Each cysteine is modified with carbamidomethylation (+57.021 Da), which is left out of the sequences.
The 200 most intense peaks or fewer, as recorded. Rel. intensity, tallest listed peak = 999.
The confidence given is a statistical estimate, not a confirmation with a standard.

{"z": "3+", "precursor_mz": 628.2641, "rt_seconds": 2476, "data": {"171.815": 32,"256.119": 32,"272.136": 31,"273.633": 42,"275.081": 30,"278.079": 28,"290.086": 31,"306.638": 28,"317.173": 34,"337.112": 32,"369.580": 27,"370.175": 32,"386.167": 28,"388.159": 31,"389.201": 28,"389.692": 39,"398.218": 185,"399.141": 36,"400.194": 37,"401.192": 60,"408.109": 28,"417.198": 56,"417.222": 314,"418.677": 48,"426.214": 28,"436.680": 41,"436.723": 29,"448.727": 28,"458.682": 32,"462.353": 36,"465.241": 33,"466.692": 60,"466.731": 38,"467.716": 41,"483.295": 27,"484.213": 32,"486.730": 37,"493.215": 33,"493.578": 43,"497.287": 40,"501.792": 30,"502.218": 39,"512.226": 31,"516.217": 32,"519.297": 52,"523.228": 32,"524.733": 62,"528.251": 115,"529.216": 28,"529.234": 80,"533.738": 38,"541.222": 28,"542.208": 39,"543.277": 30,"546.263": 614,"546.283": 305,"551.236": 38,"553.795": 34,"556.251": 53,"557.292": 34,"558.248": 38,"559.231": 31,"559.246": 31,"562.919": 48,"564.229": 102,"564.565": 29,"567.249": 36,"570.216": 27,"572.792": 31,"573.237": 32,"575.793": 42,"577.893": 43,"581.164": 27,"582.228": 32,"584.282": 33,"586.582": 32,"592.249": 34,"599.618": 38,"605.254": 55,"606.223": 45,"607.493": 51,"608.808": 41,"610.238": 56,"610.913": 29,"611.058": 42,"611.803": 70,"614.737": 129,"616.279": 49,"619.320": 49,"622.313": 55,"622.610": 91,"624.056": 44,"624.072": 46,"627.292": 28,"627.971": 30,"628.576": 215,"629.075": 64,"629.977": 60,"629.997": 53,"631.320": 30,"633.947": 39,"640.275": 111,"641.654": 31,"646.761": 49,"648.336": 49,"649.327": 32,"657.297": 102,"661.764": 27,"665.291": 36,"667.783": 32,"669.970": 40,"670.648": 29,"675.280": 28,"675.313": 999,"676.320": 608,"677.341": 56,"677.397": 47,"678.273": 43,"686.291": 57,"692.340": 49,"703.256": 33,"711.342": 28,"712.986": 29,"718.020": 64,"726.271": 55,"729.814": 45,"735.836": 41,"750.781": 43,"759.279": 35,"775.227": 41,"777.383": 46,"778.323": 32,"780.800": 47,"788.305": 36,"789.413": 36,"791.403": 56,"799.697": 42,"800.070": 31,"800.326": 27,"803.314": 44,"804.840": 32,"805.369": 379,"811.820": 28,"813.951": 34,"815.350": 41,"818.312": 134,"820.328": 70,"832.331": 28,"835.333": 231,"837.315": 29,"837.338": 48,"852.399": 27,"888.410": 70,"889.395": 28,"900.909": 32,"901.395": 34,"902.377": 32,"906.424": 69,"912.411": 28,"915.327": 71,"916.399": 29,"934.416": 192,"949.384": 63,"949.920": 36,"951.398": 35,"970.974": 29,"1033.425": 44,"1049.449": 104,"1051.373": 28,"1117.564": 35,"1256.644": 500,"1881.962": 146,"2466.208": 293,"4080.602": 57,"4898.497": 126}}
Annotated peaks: 417.222 -> y(3), 546.263 -> y(4), 273.633 -> y(4)++, 675.313 -> y(5), 835.333 -> y(6), 949.384 -> y(7), 811.820 -> y(12)++, 398.218 -> b(3), 805.369 -> b(6), 934.416 -> b(7), 467.716 -> b(7)++, 524.733 -> b(8)++, 272.136 -> y(2)-NH3, 400.194 -> y(3)-NH3, 528.251 -> y(4)-H2O, 529.234 -> y(4)-NH3, 657.297 -> y(5)-H2O, 818.312 -> y(6)-NH3, 803.314 -> y(12)-NH3++, 916.399 -> b(7)-H2O, 516.217 -> b(8)-NH3++, 777.383 -> a(6), 906.424 -> a(7), 275.081 -> int NC, 676.320 -> y(5) 13C
Top hit: FLHFMEENCEEQNR (confident, 99%)
PTMs: only the fixed ones; Molecular formula: C79H115N23O27S2; Error: -3.7 ppm; Bond coverage: 8 of 13; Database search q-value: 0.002; Measured neutral mass: 1881.770 Da; Residues whose order the peaks leave open: F1-L2, F4-E6, Q12-R14

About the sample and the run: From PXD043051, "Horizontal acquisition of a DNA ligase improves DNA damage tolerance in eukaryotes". Organism: Adineta vaga. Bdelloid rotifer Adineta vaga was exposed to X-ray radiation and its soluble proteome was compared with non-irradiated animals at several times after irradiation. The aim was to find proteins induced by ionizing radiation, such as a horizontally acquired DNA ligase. Recorded for this sample: material: whole animal soluble protein extract. Digested with trypsin. The mass spectrometer used for acquisition was timsTOF Pro.